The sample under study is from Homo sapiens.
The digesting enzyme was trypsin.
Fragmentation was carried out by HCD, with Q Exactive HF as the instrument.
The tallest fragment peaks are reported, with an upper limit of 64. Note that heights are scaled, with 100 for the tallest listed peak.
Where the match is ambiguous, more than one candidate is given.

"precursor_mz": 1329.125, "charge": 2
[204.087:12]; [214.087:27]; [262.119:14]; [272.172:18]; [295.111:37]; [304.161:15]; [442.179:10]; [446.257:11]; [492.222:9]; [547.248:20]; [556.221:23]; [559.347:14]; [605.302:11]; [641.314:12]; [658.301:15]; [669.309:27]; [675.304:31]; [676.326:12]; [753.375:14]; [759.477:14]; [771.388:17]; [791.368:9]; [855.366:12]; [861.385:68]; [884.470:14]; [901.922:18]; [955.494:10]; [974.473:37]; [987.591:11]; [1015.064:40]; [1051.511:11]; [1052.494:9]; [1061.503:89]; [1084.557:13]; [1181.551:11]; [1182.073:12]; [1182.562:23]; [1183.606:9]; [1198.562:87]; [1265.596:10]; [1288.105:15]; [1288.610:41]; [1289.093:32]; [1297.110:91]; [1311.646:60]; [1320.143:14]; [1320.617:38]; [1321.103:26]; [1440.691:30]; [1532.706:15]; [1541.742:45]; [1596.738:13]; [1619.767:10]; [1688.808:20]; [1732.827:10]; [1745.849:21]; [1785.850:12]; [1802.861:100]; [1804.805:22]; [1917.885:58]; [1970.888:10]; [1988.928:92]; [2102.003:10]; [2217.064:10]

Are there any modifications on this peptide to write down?
Yes, record oxidation on M2.

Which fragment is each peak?
y2 +ER 304.16 | y4 +NE 547.25 | y5 +Q 675.30 | y6 +W 861.39 | y7 +L 974.47 | y8 +S 1061.50 | y9 +H 1198.56 | y10 +L 1311.65 | y11 +E 1440.69 | y12 +T 1541.74 | y13 +F 1688.81 | y14 +G 1745.85 | y15 +G 1802.86 | y15(2+) 901.92 | y16 +D 1917.89 | y17 +A 1988.93 | y18 +I 2102.00 | y18(2+) 1051.51 | y20(2+) +FN 1182.07 | b2 +FM[+15.9949] 295.11 | b3 +F 442.18 | b4 +N 556.22 | b5 +I 669.31 | b7 +AD 855.37 | b14 1596.74 | y9-NH3 1181.55 | y15-NH3 1785.85 | y17-H2O 1970.89 | b4-CH4SO 492.22 | b10-CH4SO 1052.49 | a5 641.31 | precursor-CH4SO(2+) 1297.11 | precursor-NH3(2+) 1320.62 | FN internal 262.12

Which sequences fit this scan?
FM[+15.9949]FNIADGGFTELHSLWQNEER
Certainty: 90%

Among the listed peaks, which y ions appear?
y2, y4, y5, y6, y7, y8, y9, y10, y11, y12, y13, y14, y15, y16, y17, y18 and y20.